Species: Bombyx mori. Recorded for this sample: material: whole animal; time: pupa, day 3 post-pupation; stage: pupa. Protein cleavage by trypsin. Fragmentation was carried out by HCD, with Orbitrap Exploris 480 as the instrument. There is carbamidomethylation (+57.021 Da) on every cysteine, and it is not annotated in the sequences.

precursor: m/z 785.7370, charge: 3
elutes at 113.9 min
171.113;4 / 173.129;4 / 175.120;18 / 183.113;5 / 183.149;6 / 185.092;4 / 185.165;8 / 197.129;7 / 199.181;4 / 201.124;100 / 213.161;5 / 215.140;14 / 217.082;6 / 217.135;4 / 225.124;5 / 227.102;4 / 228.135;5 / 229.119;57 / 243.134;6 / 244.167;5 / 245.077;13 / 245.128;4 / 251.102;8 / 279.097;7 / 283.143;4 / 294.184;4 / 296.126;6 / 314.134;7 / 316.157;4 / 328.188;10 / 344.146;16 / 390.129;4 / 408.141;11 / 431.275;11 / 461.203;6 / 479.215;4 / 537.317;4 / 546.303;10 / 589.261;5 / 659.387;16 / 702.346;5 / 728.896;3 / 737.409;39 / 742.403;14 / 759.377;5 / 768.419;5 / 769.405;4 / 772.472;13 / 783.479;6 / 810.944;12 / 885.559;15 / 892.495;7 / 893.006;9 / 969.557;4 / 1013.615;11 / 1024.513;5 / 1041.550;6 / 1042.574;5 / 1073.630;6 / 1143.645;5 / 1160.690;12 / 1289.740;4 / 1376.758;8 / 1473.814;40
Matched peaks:
y1 175.12
y3 431.28
y4 546.30
y5 659.39
y6 772.47
y7 885.56
y8 1013.62
y9 1160.69
y11 1376.76
y12 1473.81
y12++ 737.41
y13++ 810.94
b2 229.12
b3 328.19
y12-NH3++ 728.90
a2 201.12
internal-PS 185.09
internal-IV-CO 185.17
internal-IV 213.16
internal-SE 217.08
internal-FP-CO 217.14
internal-ED 245.08
internal-FP 245.13
internal-DY-CO 251.10
internal-DY 279.10
internal-PSE-H2O 296.13
internal-PSE 314.13
internal-VED 344.15
internal-EDY-H2O 390.13
internal-EDY 408.14
internal-FPSE 461.20
internal-PSEFQ 589.26
internal-PSEFQL 702.35
Candidates, best first:
1. DIVEDYFPSEFQLILDQKR: high, 99%
Mods: none
Molecular formula: C108H163N25O34
Monoisotopic mass: 2354.1794 Da
Bond coverage: 13 of 18